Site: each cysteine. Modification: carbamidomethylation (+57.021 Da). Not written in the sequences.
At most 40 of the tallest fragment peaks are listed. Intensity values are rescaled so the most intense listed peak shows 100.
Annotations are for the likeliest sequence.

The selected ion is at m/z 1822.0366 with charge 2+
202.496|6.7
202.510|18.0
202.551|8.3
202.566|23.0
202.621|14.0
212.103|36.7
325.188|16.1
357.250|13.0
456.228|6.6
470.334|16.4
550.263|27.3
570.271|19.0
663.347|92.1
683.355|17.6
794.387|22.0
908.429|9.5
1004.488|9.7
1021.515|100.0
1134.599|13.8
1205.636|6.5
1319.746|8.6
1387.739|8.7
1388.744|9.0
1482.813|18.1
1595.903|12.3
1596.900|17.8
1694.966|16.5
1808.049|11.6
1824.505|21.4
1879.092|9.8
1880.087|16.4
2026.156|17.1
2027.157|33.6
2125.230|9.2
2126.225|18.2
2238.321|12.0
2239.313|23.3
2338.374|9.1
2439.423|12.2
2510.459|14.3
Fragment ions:
357.250 → y(3)
470.334 → y(4)
1319.746 → y(11)
1482.813 → y(12)
1595.903 → y(13)
1694.966 → y(14)
1808.049 → y(15)
1879.092 → y(16)
2026.156 → y(17)
2125.230 → y(18)
2238.321 → y(19)
550.263 → b(5)
663.347 → b(6)
794.387 → b(7)
908.429 → b(8)
1021.515 → b(9)
1134.599 → b(10)
1205.636 → b(11)
1004.488 → b(9)-NH3
1387.739 → b(13)-H2O
212.103 → int(PN)
325.188 → int(NLP)
456.228 → int(PNLM)
570.271 → int(PNLMN)
683.355 → int(PNLMNL)
1388.744 → b(13)-H2O M+1
1596.900 → y(13) M+1
1880.087 → y(16) M+1
2027.157 → y(17) M+1
2126.225 → y(18) M+1
2239.313 → y(19) M+1
Top hit: [Gln->pyro-Glu]-QNLPNLMNLLATVLVFAIVIYFQGFRVDLPIK (99%)
Formula: C175H276N40O42S; Calculated mass: 3642.0412 Da; Intensity explained: 84%; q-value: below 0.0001; Protein: Transport protein Sec61 alpha subunit (733068, Q19AA9); Neutral mass: 3642.059 Da

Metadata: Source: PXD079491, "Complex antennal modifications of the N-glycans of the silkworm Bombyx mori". The sample was prepared from Bombyx mori. The sample: extract: HILIC glycopeptide enrichment, trypsin in-solution digest. The protease used was trypsin. Mass spectrometer Q Exactive HF, fragmentation HCD.